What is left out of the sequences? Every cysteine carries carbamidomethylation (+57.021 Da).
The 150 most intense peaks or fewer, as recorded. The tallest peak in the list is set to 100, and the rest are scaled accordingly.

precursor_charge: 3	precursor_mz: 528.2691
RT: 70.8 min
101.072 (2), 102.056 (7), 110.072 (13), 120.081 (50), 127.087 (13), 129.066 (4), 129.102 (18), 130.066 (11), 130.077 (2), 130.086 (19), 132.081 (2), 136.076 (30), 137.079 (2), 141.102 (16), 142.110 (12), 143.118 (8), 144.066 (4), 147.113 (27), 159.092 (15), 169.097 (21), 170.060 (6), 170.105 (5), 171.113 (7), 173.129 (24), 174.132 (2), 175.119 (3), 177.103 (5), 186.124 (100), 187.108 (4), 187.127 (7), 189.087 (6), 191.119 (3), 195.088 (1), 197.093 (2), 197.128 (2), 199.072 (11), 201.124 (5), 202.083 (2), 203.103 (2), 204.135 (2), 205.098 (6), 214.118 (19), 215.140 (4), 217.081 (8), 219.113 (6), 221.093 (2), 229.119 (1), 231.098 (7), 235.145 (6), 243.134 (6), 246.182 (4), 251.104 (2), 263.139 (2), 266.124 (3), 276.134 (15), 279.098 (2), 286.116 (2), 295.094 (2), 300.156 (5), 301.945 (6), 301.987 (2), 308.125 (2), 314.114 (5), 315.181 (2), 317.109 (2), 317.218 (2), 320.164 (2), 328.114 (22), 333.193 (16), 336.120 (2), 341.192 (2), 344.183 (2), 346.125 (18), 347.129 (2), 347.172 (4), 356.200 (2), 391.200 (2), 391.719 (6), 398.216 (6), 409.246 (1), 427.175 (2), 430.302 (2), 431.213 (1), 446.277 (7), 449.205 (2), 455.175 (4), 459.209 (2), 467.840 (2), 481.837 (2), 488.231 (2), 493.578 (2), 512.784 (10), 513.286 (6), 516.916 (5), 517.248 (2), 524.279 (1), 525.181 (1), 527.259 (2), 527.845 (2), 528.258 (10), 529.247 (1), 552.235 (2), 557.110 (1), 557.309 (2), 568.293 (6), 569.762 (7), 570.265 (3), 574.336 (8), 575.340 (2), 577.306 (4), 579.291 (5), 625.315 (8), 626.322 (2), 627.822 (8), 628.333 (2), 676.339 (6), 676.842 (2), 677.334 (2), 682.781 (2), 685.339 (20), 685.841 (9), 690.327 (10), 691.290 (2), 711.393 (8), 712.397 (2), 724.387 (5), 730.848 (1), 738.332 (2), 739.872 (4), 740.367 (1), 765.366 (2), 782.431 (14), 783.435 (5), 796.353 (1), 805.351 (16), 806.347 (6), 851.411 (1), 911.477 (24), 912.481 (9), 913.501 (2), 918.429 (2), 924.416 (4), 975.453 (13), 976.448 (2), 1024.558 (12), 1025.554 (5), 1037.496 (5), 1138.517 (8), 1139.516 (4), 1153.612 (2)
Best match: NVDTEIEAHQLWK
P(correct): 99%
Elemental formula: C70H107N19O23
Monoisotopic mass: 1581.7787 Da
Mass error: +4.3 ppm
Cleavages seen: 11 of 12
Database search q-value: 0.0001
Neutral mass: 1581.785 Da
Order taken from the database: N1-V2
Annotation: 101.072 (imm(Q)) | 102.056 (imm(E)) | 110.072 (imm(H)) | 129.102 (y1-H2O) | 130.086 (y1-NH3) | 147.113 (y1) | 159.092 (imm(W)) | 186.124 (a2) | 187.127 (a2+i) | 197.093 (b2-NH3) | 214.118 (b2) | 315.181 (y2-H2O) | 328.114 (internal-DTE-H2O) | 333.193 (y2) | 344.183 (internal-TEI) | 346.125 (internal-DTE) | 347.129 (internal-DTE+i) | 356.200 (y5²⁺) | 391.719 (y6²⁺) | 446.277 (y3) | 459.209 (internal-DTEI) | 512.784 (y8²⁺) | 513.286 (y8²⁺+i) | 557.309 (y4-NH3) | 568.293 (y9-H2O²⁺) | 574.336 (y4) | 575.340 (y4+i) | 577.306 (y9²⁺) | 627.822 (y10²⁺) | 676.339 (y11-H2O²⁺) | 676.842 (y11-H2O²⁺+i) | 685.339 (y11²⁺) | 685.841 (y11²⁺+i) | 711.393 (y5) | 712.397 (y5+i) | 782.431 (y6) | 783.435 (y6+i) | 911.477 (y7) | 912.481 (y7+i) | 1024.558 (y8) | 1025.554 (y8+i)
Probably mixed in: AGFAVYGIDYEGHGK (3+), giving 129.066 (b2) | 204.135 (y2) | 276.134 (b3) | 341.192 (y3) | 347.172 (b4) | 398.216 (y4) | 527.259 (y5) | 805.351 (y7) | 918.429 (y8) | 975.453 (y9) | 1138.517 (y10)

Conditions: The sample material stems from Arabidopsis thaliana. Digestion protease: trypsin. Fragmentation was carried out by HCD, with Q Exactive HF as the instrument.